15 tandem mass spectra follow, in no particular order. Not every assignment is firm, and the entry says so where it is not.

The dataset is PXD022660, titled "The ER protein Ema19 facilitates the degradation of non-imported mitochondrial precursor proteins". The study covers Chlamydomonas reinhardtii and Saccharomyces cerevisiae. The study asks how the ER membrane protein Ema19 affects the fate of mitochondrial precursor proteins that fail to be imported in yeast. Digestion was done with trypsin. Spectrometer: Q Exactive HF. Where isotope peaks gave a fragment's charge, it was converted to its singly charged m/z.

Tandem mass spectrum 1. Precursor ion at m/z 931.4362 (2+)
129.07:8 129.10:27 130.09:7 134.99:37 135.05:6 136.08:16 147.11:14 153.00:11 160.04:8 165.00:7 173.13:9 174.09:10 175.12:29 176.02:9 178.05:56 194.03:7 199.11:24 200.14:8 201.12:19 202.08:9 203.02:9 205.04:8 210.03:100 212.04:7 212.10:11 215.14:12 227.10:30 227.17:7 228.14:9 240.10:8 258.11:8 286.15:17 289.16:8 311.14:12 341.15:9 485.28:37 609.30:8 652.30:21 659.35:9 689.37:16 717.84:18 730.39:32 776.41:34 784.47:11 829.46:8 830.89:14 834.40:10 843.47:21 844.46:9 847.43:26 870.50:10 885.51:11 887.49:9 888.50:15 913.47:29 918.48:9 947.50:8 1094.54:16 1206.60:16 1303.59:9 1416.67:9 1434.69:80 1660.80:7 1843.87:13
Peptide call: NSPEPNEFLRDQSTDI (good)
Error: +4.8 ppm
Protein: AP-3 complex subunit delta (APL5, Q08951)
Protein positions: 917-932
Residues whose order the peaks leave open: N1-S2, P3-E4, P5-E7, F8-L9, R10-I16
Annotated peaks: 834.40: y7; 1094.54: y9; 1434.69: y12; 717.84: y12²⁺; 1660.80: y14; 830.89: y14²⁺; 202.08: b2; 1416.67: y12-H2O; 174.09: a2

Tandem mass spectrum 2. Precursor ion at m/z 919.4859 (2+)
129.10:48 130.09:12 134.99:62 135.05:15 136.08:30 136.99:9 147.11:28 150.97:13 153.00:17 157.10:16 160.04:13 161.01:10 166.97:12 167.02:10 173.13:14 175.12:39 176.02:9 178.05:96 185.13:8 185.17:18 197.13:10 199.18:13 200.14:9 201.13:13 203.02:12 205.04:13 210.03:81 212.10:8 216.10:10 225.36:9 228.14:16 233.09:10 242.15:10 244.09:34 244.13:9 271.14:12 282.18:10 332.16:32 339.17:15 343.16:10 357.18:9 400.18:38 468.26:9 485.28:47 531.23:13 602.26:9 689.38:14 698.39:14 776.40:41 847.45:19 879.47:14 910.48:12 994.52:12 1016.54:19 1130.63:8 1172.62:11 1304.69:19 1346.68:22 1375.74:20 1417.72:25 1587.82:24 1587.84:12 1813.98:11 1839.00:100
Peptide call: YSVIASSATLFGYLFAK (good)
Error: -4.9 ppm
Protein: D-lactate dehydrogenase [cytochrome] 1, mitochondrial (DLD1, P32891)
Protein positions: 46-62
Residues whose order the peaks leave open: Y1-I4, A8-F11, G12-A16
Annotated peaks: 147.11: y1; 698.39: y6; 1130.63: y10; 1304.69: y12; 1375.74: y13; 129.10: y1-H2O; 130.09: y1-NH3; 200.14: y2-H2O; 201.13: y2-NH3; 233.09: b2-H2O; 332.16: b3-H2O; 910.48: parent-H2O²⁺; 136.08: immonium Y

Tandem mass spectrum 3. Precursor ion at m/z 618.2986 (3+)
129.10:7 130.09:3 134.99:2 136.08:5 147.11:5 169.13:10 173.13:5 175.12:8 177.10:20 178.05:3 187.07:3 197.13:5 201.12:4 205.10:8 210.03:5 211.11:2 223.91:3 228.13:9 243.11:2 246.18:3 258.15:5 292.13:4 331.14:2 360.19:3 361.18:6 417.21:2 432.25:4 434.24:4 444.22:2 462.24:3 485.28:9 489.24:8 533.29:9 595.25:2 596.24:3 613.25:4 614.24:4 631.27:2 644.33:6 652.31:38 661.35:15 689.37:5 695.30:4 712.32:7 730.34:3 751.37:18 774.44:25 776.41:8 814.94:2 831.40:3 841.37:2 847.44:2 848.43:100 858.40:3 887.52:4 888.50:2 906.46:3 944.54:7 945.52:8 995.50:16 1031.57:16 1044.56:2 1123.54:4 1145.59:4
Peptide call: WSVLSSSFTSESHKDR (tentative)
Annotated peaks: 175.12: y1; 858.40: y7; 995.50: b9; 841.37: y7-NH3

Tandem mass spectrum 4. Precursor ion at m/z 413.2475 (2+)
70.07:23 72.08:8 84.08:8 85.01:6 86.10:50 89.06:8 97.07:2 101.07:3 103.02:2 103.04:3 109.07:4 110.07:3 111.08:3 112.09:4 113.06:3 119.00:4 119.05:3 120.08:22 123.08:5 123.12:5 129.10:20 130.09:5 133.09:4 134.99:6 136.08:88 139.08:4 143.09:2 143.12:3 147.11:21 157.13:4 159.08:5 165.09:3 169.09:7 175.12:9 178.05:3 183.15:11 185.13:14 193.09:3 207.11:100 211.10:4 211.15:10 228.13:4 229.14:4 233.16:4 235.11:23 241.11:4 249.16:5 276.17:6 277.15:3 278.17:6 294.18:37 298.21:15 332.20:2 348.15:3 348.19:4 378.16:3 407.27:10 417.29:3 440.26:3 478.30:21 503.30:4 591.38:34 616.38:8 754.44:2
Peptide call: AYLALFK (firm)
Error: +1.0 ppm
Protein: eIF-2-alpha kinase activator GCN1 (GCN1, P33892)
Protein positions: 2578-2584
Residues whose order the peaks leave open: none
Annotated peaks: 147.11: y1; 294.18: y2; 407.27: y3; 478.30: y4; 591.38: y5; 754.44: y6; 235.11: b2; 348.19: b3; 129.10: y1-H2O; 130.09: y1-NH3; 276.17: y2-H2O; 277.15: y2-NH3; 207.11: a2; 157.13: internal-LA-CO; 185.13: internal-LA; 298.21: internal-LAL; 332.20: internal-ALF; 84.08: immonium K-NH3; 86.10: immonium L/I; 120.08: immonium F; 136.08: immonium Y

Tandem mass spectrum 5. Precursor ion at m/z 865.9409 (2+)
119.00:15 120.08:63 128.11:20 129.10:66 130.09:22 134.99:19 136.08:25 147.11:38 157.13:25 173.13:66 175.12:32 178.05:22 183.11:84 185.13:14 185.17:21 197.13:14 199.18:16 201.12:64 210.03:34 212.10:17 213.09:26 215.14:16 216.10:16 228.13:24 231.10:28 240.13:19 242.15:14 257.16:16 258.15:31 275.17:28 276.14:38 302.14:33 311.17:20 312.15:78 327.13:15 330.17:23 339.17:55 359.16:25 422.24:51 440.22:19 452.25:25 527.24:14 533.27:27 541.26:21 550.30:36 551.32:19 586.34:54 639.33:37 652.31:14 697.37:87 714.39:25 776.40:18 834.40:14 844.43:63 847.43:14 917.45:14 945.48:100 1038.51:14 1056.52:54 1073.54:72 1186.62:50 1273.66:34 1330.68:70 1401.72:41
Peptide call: VTEAGSLQTFFQFQK (firm)
Error: -0.2 ppm
Protein: Endoplasmic reticulum transmembrane helix translocase (SPF1, P39986)
Protein positions: 118-132
Residues whose order the peaks leave open: V1-T2
Annotated peaks: 147.11: y1; 275.17: y2; 422.24: y3; 550.30: y4; 697.37: y5; 844.43: y6; 945.48: y7; 1073.54: y8; 1186.62: y9; 1273.66: y10; 1330.68: y11; 1401.72: y12; 201.12: b2; 330.17: b3; 129.10: y1-H2O; 130.09: y1-NH3; 257.16: y2-H2O; 258.15: y2-NH3; 533.27: y4-NH3; 1056.52: y8-NH3; 183.11: b2-H2O; 312.15: b3-H2O; 440.22: b5-H2O; 527.24: b6-H2O; 173.13: a2; 213.09: internal-TE-H2O; 216.10: internal-AGS; 231.10: internal-TE; 242.15: internal-LQ; 276.14: internal-FQ; 302.14: internal-TEA; 359.16: internal-TEAG; 120.08: immonium F

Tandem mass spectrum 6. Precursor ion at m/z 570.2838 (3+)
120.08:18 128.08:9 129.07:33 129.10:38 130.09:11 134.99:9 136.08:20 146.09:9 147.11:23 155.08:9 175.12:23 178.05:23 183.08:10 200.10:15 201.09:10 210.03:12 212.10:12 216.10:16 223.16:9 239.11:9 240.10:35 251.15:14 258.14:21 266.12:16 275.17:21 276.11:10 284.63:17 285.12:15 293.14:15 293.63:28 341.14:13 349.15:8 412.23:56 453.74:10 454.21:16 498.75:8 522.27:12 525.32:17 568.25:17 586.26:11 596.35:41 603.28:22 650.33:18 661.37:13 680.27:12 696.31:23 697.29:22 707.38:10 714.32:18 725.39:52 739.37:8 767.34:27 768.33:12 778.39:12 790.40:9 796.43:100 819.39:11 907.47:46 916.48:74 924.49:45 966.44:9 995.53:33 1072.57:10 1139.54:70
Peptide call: QQTNNQAQAEALHQK (firm)
Error: +0.4 ppm
Protein: GTPase-activating protein BEM2/IPL2 (BEM2, P39960)
Protein positions: 366-380
Residues whose order the peaks leave open: Q1-N5
Annotated peaks: 147.11: y1; 275.17: y2; 412.23: y3; 525.32: y4; 596.35: y5; 725.39: y6; 796.43: y7; 924.49: y8; 995.53: y9; 586.26: b5; 714.32: b6; 129.10: y1-H2O; 130.09: y1-NH3; 258.14: y2-NH3; 707.38: y6-H2O; 907.47: y8-NH3; 453.74: y8-H2O²⁺; 239.11: b2-H2O; 240.10: b2-NH3; 341.14: b3-NH3; 454.21: b4-H2O; 568.25: b5-H2O; 696.31: b6-H2O; 697.29: b6-NH3; 767.34: b7-H2O; 768.33: b7-NH3; 966.44: b9-H2O; 183.08: internal-AE-H2O; 200.10: internal-QA; 201.09: internal-AE; 216.10: internal-TN; 223.16: internal-LH-CO; 251.15: internal-LH; 266.12: internal-HQ

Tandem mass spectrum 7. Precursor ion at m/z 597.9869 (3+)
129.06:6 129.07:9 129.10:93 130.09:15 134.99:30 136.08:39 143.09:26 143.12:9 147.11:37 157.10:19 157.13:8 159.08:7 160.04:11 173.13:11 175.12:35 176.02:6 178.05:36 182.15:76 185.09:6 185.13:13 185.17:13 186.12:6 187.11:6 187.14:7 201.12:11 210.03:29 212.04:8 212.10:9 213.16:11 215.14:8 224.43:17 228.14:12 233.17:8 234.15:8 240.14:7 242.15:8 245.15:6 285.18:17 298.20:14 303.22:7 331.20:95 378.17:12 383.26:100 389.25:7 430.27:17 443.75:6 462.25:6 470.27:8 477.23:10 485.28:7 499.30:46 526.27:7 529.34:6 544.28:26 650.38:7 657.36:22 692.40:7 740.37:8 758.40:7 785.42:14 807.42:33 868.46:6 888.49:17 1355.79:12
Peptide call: KENTALQTVDYVVPSK (firm)
Error: -1.4 ppm
Protein: tRNA-dihydrouridine(20) synthase [NAD(P)+] (SMM1, P53720)
Protein positions: 49-64
Residues whose order the peaks leave open: K1-A5
Annotated peaks: 147.11: y1; 234.15: y2; 331.20: y3; 430.27: y4; 529.34: y5; 692.40: y6; 807.42: y7; 544.28: b5; 657.36: b6; 785.42: b7; 443.75: b8²⁺; 129.10: y1-H2O; 130.09: y1-NH3; 157.10: y3-H2O²⁺; 888.49: y8-H2O; 240.14: b2-H2O; 526.27: b5-H2O; 868.46: b8-H2O; 378.17: internal-VDY; 136.08: immonium Y

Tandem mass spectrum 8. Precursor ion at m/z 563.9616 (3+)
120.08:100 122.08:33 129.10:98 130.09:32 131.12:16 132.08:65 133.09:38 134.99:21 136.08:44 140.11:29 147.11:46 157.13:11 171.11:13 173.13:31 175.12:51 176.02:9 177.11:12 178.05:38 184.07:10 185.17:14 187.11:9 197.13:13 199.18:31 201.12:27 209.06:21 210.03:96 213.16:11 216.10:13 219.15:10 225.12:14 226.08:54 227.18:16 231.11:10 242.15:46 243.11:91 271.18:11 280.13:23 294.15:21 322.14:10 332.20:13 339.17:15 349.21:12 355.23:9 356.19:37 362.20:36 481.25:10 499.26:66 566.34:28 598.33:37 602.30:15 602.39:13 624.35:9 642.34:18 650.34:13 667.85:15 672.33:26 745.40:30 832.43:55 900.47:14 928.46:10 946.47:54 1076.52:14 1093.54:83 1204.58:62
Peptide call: NQILQFNSFVHSQK (firm)
Error: -0.3 ppm
Protein: Nucleoporin NUP82 (NUP82, P40368)
Protein positions: 636-649
Residues whose order the peaks leave open: N1-Q2, L4-Q5, S12-Q13
Annotated peaks: 147.11: y1; 362.20: y3; 499.26: y4; 598.33: y5; 745.40: y6; 832.43: y7; 946.47: y8; 1093.54: y9; 667.85: y11²⁺; 243.11: b2; 356.19: b3; 129.10: y1-H2O; 130.09: y1-NH3; 481.25: y4-H2O; 1076.52: y9-NH3; 1204.58: y10-NH3; 602.30: y10-H2O²⁺; 226.08: b2-NH3; 339.17: b3-NH3; 928.46: b8-NH3; 199.18: internal-IL-CO; 216.10: internal-SQ; 227.18: internal-IL; 242.15: internal-QI; 355.23: internal-QIL; 120.08: immonium F

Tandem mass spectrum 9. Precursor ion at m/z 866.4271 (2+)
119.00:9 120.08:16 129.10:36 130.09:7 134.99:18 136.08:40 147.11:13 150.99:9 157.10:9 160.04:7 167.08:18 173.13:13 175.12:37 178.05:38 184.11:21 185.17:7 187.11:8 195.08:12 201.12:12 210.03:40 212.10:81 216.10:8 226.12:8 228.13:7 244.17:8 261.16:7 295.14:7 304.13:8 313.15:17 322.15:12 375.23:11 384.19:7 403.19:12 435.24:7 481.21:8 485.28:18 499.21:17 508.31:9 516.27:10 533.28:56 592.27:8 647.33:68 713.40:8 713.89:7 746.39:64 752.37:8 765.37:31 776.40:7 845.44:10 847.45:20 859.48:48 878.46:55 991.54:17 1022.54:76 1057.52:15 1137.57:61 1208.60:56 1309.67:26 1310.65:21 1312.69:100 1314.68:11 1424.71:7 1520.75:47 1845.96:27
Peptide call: PNPNTADYLVNPNFR (firm)
Error: +1.2 ppm
Protein: Serine/threonine-protein kinase KIN2 (KIN2, P13186)
Protein positions: 2-16
Residues whose order the peaks leave open: P1-N2, P3-N4, P12-F14
Annotated peaks: 175.12: y1; 533.28: y4; 647.33: y5; 746.39: y6; 859.48: y7; 1022.54: y8; 1137.57: y9; 1208.60: y10; 1309.67: y11; 1520.75: y13; 212.10: b2; 752.37: y13-NH3²⁺; 195.08: b2-NH3; 184.11: a2; 216.10: internal-NT; 295.14: internal-PNT-H2O; 313.15: internal-PNT; 384.19: internal-PNTA; 120.08: immonium F; 136.08: immonium Y

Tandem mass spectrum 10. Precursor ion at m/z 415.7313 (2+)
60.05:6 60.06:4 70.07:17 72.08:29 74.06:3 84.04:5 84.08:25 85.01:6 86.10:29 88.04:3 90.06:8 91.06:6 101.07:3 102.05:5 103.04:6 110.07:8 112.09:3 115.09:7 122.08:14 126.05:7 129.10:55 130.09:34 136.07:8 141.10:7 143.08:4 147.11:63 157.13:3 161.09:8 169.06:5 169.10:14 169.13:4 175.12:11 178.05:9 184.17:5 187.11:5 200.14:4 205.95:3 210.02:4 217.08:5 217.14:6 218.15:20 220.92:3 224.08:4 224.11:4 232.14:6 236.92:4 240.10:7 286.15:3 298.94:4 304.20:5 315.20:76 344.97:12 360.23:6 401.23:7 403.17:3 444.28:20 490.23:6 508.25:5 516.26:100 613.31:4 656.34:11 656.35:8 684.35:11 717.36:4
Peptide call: IMRDPAK (tentative); or LMRDPAK (tentative)
Annotated peaks (first sequence): 147.11: y1; 218.15: y2; 315.20: y3; 717.36: y6; 401.23: b3; 516.26: b4; 613.31: b5; 684.35: b6; 129.10: y1-H2O; 130.09: y1-NH3; 200.14: y2-H2O; 217.14: a2; 656.35: a6; 141.10: internal-PA-CO; 169.10: internal-PA; 403.17: internal-MRD; 70.07: immonium P; 84.08: immonium K-NH3; 86.10: immonium L/I; 88.04: immonium D; 112.09: immonium R-NH3

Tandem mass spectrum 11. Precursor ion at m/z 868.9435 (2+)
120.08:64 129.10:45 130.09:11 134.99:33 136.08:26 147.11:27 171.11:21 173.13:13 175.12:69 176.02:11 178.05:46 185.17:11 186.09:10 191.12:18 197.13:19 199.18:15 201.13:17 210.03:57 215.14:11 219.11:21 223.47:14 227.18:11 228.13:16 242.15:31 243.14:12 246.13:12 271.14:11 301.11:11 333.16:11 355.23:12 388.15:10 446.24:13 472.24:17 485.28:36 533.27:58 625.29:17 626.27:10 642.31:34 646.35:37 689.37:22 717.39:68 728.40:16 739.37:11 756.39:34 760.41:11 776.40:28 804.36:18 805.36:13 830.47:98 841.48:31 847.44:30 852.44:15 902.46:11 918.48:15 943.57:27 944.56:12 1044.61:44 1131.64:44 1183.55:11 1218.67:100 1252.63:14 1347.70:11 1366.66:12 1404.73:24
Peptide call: FANGESSTILAISGVDR (firm)
Error: -0.9 ppm
Protein: Small ribosomal subunit protein mS29 (RSM23, Q01163)
Protein positions: 334-350
Residues whose order the peaks leave open: F1-A2, G14-D16
Annotated peaks: 175.12: y1; 446.24: y4; 533.27: y5; 646.35: y6; 717.39: y7; 830.47: y8; 943.57: y9; 1044.61: y10; 1131.64: y11; 1218.67: y12; 1347.70: y13; 1404.73: y14; 219.11: b2; 333.16: b3; 191.12: a2; 173.13: internal-IS-CO; 186.09: internal-AN; 197.13: internal-TI-H2O; 199.18: internal-IL-CO; 201.13: internal-IS; 215.14: internal-TI; 227.18: internal-IL; 301.11: internal-NGE; 388.15: internal-NGES; 120.08: immonium F

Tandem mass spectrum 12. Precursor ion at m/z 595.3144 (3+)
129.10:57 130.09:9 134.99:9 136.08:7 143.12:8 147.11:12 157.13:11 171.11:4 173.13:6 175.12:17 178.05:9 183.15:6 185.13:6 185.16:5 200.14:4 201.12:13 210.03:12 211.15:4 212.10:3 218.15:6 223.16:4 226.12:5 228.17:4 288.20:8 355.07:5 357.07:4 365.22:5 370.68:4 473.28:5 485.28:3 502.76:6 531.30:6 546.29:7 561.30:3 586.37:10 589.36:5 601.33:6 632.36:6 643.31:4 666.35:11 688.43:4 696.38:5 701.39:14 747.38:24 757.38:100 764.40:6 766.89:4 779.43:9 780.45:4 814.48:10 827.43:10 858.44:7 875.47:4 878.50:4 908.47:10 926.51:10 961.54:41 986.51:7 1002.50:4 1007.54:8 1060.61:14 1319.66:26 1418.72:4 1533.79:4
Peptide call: MPLKLEDVTPNEELR (good)
Error: +1.6 ppm
Protein: E4 ubiquitin-protein ligase UFD2 (UFD2, P54860)
Protein positions: 927-941
Residues whose order the peaks leave open: M1-D7, P10-N11
Annotated peaks: 175.12: y1; 288.20: y2; 546.29: y4; 757.38: y6; 858.44: y7; 827.43: b7; 926.51: b8; 643.31: y5-NH3; 370.68: y6-NH3²⁺
Likely also present: RLGGFTDKEISDVFAK (3+), giving 147.11: y1; 218.15: y2; 365.22: y3; 632.36: b6; 666.35: y6; 747.38: b7; 779.43: y7; 908.47: y8; 1319.66: b12; 1418.72: b13

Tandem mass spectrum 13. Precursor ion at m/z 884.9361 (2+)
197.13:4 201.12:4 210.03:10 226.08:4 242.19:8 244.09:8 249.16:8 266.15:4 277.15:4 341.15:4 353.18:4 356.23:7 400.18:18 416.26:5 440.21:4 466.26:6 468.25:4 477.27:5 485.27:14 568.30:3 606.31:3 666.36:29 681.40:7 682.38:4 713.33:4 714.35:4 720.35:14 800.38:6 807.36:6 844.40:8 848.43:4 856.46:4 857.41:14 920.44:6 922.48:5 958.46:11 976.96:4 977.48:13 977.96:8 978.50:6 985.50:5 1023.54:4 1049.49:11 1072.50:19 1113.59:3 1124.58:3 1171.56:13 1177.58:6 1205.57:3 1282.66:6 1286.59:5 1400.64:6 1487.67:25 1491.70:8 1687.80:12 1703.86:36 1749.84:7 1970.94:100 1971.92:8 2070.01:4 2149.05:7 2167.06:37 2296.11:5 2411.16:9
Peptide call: EVNGSGTTTTQQALSFK (fair)
Annotated peaks: 1023.54: y9; 1124.58: y10; 1282.66: y12; 400.18: b4; 277.15: y2-NH3; 477.27: y4-NH3; 201.12: a2

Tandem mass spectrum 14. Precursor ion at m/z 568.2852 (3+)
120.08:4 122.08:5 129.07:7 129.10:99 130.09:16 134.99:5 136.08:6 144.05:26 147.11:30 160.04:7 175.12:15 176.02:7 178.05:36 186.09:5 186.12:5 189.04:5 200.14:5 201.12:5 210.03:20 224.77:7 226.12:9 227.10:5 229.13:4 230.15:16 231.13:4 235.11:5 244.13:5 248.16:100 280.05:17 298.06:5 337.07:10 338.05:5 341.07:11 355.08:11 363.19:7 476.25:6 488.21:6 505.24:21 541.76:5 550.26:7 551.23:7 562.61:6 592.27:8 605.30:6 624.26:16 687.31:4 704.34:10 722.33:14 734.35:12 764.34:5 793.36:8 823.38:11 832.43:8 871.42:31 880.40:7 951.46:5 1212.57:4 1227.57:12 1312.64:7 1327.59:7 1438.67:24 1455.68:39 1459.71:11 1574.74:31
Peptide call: KDFNQAKHEEIDTK (firm)
Error: +0.9 ppm
Residues whose order the peaks leave open: Q5-A6
Annotated peaks: 147.11: y1; 248.16: y2; 363.19: y3; 734.35: y6; 871.42: y7; 1312.64: y11; 1459.71: y12; 1574.74: y13; 244.13: b2; 505.24: b4; 704.34: b6; 832.43: b7; 1227.57: b10; 1455.68: b12; 129.10: y1-H2O; 130.09: y1-NH3; 230.15: y2-H2O; 226.12: b2-H2O; 227.10: b2-NH3; 488.21: b4-NH3; 687.31: b6-NH3; 1438.67: b12-NH3; 562.61: parent-NH3³⁺; 200.14: internal-AK; 120.08: immonium F

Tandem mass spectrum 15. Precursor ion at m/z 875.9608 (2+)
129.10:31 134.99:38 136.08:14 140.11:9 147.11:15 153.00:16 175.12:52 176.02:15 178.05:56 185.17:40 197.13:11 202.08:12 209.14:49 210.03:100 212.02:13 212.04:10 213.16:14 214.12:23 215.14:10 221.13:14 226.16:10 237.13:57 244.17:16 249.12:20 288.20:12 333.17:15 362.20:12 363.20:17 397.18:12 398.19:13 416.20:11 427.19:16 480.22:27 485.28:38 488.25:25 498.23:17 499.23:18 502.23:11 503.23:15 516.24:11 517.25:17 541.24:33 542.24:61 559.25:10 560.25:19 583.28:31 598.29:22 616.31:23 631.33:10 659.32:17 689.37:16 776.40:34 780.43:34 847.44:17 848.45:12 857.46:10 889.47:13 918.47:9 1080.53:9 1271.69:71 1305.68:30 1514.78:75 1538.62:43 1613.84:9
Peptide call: HVNEPTAIASLQDTVR (good)
Error: +3.5 ppm
Protein: Glutamate synthase [NADH] (GLT1, Q12680)
Protein positions: 869-884
Residues whose order the peaks leave open: N3-E4, P5-I8, A9-Q12, D13-V15
Annotated peaks: 175.12: y1; 889.47: y8; 1271.69: y12; 1514.78: y14; 1613.84: y15; 237.13: b2; 480.22: b4; 631.33: b12²⁺; 333.17: b3-H2O; 560.25: b5-NH3; 209.14: a2